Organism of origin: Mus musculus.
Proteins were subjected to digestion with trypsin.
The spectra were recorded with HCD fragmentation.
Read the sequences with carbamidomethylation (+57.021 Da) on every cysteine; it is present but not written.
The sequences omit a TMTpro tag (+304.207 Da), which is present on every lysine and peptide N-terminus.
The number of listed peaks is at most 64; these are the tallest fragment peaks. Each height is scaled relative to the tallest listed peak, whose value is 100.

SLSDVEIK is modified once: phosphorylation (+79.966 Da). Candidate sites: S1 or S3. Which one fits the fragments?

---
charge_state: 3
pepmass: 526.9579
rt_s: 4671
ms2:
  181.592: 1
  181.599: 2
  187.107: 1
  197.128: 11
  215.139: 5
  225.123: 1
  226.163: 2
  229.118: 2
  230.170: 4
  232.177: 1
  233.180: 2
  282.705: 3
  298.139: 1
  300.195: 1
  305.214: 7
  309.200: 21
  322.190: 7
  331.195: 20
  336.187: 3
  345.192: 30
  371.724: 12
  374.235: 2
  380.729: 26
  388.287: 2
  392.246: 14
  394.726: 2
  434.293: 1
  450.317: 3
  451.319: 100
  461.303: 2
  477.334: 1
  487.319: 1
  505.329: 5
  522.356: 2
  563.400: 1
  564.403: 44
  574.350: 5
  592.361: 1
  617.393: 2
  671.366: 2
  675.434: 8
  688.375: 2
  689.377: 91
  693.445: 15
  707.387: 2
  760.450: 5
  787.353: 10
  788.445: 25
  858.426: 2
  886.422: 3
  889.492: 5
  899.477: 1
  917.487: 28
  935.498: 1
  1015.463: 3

S3 carries the modification: SLS[Phospho]DVEIK. A modification at S3 accounts for b1 at 392.246 and b2 at 505.329, whereas one at S1 does not.

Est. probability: 99%
Labelled peaks: 226.163 [y1^2+], 229.118 [int(VE)], 282.705 [y2^2+], 305.214 [cleaved tag], 392.246 [b1], 434.293 [y1-NH3], 451.319 [y1], 477.334 [a2], 487.319 [b2-H2O], 505.329 [b2], 564.403 [y2], 574.350 [b3-H3PO4], 675.434 [y3-H2O], 689.377 [b4-H3PO4], 693.445 [y3], 787.353 [b4], 788.445 [b5-H3PO4], 858.426 [a5], 886.422 [b5], 917.487 [b6-H3PO4], 1015.463 [b6]